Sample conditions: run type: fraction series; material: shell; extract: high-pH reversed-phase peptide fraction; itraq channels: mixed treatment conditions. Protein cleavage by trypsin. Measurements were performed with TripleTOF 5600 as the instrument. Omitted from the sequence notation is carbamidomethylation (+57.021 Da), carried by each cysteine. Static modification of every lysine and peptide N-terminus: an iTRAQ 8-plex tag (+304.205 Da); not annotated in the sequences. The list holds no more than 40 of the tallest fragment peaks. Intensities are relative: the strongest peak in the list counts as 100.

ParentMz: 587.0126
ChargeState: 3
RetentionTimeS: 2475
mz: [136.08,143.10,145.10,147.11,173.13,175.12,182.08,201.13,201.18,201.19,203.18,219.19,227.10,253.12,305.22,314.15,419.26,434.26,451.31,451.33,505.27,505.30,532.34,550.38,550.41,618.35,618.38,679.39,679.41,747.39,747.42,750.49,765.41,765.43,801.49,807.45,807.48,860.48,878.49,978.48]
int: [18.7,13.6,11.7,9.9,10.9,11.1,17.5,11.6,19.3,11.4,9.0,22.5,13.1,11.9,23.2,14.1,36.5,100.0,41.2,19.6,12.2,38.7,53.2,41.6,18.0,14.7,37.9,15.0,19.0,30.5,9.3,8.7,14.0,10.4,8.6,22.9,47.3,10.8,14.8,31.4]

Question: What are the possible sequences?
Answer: EPFSIMSIVK (confidence 99%)

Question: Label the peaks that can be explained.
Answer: b_1 at 434.26, y_1 at 451.31, y_7-H2O++ at 532.34, y_2 at 550.38, b_4-H2O at 747.39, b_4 at 765.41, b_5-H2O at 860.48, b_5 at 878.49

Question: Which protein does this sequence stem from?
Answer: ER membrane protein complex subunit 7 beta-sandwich domain-containing protein (Ahy_A08g040930, A0A445C138), residues 144 to 153; the same sequence is also encoded elsewhere (other genes: 1).

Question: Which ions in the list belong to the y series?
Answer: y1 and y2.

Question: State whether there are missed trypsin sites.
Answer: There are none.

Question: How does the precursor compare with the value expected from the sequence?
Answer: Computed m/z 587.0143, giving -2.9 ppm error.